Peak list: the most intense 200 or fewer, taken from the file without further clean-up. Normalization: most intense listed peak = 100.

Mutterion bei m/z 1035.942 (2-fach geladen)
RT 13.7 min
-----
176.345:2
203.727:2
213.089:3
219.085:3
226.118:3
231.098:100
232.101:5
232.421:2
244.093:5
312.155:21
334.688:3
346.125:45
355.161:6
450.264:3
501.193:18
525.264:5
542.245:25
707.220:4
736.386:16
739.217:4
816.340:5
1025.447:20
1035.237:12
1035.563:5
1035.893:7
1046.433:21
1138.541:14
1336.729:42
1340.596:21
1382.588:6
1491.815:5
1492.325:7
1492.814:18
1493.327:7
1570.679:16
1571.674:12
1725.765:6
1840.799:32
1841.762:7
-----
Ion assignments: 231.098 y2; 346.125 y3; 542.245 y5; 1046.433 y9; 1570.679 y14; 244.093 b2; 501.193 b5; 1025.447 b10; 1138.541 b11; 1725.765 b16; 1840.799 b17; 213.089 y2-H2O; 226.118 int PQ; 312.155 int PVD; 355.161 int PQE; 525.264 int PQEGI; 232.101 y2 M+1; 1571.674 y14 M+1
Plausible peptides:
- NEEGAPQEGILEDM[Oxidation]PVDPD, probability 90%
Mods: oxidation on M14; Matched intensity: 66%; Bonds covered: 7 of 18; Protein match: Alpha-synuclein (SNCA, P37840); Protein's organism: Homo sapiens; Measured neutral mass: 2069.869 Da; Specificity: one end was not made by the enzyme

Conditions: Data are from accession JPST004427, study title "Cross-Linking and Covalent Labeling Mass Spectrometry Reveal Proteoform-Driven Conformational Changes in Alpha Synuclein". The sample is from Homo sapiens. The sample: proteoform: oxidized; treatment: cross-linker BS3; method: BS3 cross-linking, trypsin digest. Peptides were produced with trypsin as the protease. Note that fragmentation was by HCD.